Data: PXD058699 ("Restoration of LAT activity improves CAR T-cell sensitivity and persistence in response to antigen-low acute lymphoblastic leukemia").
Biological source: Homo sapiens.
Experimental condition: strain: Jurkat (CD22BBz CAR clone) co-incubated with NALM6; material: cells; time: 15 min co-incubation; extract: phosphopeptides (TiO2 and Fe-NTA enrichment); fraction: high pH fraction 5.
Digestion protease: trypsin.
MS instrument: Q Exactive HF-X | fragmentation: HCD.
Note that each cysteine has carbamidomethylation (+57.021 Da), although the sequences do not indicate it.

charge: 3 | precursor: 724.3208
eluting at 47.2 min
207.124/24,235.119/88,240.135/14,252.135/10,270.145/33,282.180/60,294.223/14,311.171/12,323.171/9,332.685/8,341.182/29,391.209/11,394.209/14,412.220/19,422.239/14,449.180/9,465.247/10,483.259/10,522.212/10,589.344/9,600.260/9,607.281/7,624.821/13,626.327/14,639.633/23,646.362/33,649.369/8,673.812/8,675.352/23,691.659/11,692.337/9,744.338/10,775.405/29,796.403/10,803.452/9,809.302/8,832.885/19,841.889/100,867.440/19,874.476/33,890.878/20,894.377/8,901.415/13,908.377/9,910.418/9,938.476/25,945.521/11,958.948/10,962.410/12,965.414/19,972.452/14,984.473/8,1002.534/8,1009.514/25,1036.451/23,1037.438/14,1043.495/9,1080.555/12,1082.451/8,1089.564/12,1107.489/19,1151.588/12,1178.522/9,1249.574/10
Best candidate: GVPHPEDDHSQVEGPES[+79.9663]LR[+6.0201]
Confidence in the match: 99%
PTMs: phosphorylation on S17 and a heavy SILAC label on R19
Formula: C81[13C]6H134N27O36P
Precursor error: -0.8 ppm
Explained intensity: 30%
Bonds covered: 4 of 18
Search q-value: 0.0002
Protein match: Pyridoxal-dependent decarboxylase domain-containing protein 1 (PDXDC1, Q6P996)
Order not shown by the fragments: G1-H4, P5-Q11, V12-E13, G14-S17, L18-R19
Explained peaks: 841.889: y15-H3PO4^2, 874.476: y8-H3PO4, 646.362: y6-H3PO4, 775.405: y7-H3PO4, 890.878: y15^2, 294.223: y2, 972.452: y8, 1089.564: y10-H3PO4, 691.659: prec-H3PO4^3, 391.209: b4, 744.338: y6, 958.948: y17-H3PO4^2, 589.344: y5-H3PO4, 600.260: b11^2, 910.418: y16-H3PO4^2, 1002.534: y9-H3PO4